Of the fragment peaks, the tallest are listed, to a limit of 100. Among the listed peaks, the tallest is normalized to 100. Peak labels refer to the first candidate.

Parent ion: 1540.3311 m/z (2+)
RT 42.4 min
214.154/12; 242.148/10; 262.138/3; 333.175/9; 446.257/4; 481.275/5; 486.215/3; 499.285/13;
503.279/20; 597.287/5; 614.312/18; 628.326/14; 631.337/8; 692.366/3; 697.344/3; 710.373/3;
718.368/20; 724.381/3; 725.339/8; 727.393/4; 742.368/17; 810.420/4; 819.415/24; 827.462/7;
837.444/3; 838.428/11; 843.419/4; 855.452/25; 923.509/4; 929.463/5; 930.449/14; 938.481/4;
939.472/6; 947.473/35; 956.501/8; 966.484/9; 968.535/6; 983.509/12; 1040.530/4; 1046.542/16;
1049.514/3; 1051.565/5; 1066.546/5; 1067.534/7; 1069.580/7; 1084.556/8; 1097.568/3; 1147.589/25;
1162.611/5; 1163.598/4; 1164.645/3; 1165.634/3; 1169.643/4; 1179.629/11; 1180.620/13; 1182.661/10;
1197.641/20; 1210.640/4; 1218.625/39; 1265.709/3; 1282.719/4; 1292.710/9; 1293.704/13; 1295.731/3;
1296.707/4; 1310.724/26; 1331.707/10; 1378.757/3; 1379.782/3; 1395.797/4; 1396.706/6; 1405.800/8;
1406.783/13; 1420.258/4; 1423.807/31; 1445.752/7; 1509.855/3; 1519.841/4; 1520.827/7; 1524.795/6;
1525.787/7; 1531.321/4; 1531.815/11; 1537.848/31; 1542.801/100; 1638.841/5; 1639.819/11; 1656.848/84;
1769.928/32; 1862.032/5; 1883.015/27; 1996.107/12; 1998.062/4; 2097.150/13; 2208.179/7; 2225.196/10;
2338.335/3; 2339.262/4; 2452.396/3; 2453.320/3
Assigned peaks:
262.138 y2 +DK
333.175 y3 +A
446.257 y4 +L
503.279 y5 +G
631.337 y6 +Q
718.368 y7 +S
819.415 y8 +T
947.473 y9 +Q
1046.542 y10 +V
1147.589 y11 +T
1218.625 y12 +A
1331.707 y13 +I
1445.752 y14 +N
1542.801 y15 +P
1656.848 y16 +N
1769.928 y17 +I
1883.015 y18 +L
1996.107 y19 +L
2097.150 y20 +T
2225.196 y21 +Q
1169.643 y22++ +I
242.148 b2 +[Carbamidomethyl]-AL
499.285 b4 +KE
628.326 b5 +E
742.368 b6 +N
855.452 b7 +I
983.509 b8 +Q
1084.556 b9 +T
1197.641 b10 +L
1310.724 b11 +L
1423.807 b12 +I
1537.848 b13 +N
1862.032 b16 +PNI
614.312 y6-NH3
929.463 y9-H2O
930.449 y9-NH3
1524.795 y15-H2O
1525.787 y15-NH3
1638.841 y16-H2O
1639.819 y16-NH3
2208.179 y21-NH3
481.275 b4-H2O
725.339 b6-NH3
837.444 b7-H2O
838.428 b7-NH3
966.484 b8-NH3
1066.546 b9-H2O
1067.534 b9-NH3
1179.629 b10-H2O
1180.620 b10-NH3
1292.710 b11-H2O
1293.704 b11-NH3
1405.800 b12-H2O
1406.783 b12-NH3
1519.841 b13-H2O
1520.827 b13-NH3
214.154 a2
827.462 a7
1509.855 a13
1531.321 precursor-H2O++
1531.815 precursor-NH3++
486.215 internal EENI
Likeliest peptide: [Carbamidomethyl]-ALKEENIQTLLINPNIATVQTSQGLADK (confidence 0.75)
Observed mass: 3078.648 Da

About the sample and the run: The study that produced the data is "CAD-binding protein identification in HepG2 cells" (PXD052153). The biological material was derived from Homo sapiens. Anti-FLAG M2 agarose pull-down of FLAG-CAD from HepG2 cells, washed in ammonium bicarbonate, on-bead DTT/IAA reduction-alkylation and trypsin digestion, C18 cleanup; LC-MS/MS on Q Exactive. Experimental condition: strain: HepG2; material: cell lysate; genotype: stable expression of FLAG-tagged CAD; treatment: pull-down with bait FLAG-CAD; extract: anti-FLAG M2 affinity purification, on-bead tryptic digest. The protease used was trypsin. Run on Q Exactive, fragmented with HCD.